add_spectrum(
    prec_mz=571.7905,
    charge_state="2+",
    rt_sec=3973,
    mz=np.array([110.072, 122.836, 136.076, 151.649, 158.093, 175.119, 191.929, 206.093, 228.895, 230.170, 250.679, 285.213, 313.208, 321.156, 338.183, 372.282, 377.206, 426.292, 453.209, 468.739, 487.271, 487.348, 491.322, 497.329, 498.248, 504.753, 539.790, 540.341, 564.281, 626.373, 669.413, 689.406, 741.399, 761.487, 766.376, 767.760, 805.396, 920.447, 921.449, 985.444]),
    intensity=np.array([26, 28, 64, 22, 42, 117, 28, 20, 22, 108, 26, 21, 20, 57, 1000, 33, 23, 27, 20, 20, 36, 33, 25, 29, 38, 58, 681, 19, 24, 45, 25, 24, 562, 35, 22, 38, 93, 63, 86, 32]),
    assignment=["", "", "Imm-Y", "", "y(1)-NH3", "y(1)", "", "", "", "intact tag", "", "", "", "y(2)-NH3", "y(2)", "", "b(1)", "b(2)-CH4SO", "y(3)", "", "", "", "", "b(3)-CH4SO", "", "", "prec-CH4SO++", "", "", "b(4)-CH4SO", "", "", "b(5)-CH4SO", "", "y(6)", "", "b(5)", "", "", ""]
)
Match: [+229.1629]-M[+15.9949]LAEDYR
Reliability: 99%
Modifications: a TMT 6/10/11-plex tag on the N-terminus and oxidation on M1; Chemical formula: C46[13C]4H80N11[15N]O16S; Calculated mass: 1141.5641 Da; Precursor mass error: +2.1 ppm; Explained intensity: 78%; Bonds covered: 4 of 6; Measured neutral mass: 1141.566 Da

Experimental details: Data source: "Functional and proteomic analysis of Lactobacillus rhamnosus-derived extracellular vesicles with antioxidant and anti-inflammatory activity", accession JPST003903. This one is from Lacticaseibacillus rhamnosus. Conditions of this sample: strain: BS-Pro-8 (KCTC 15876BP); material: bacterial vesicles (extracellular vesicles and cell-derived vesicles, pooled); method: TMT 6-plex, nano-LC C18, Orbitrap Exploris 480; tmt channels: extracellular vesicles and cell-derived vesicles. The peptides result from digestion with trypsin. Fragmented by HCD.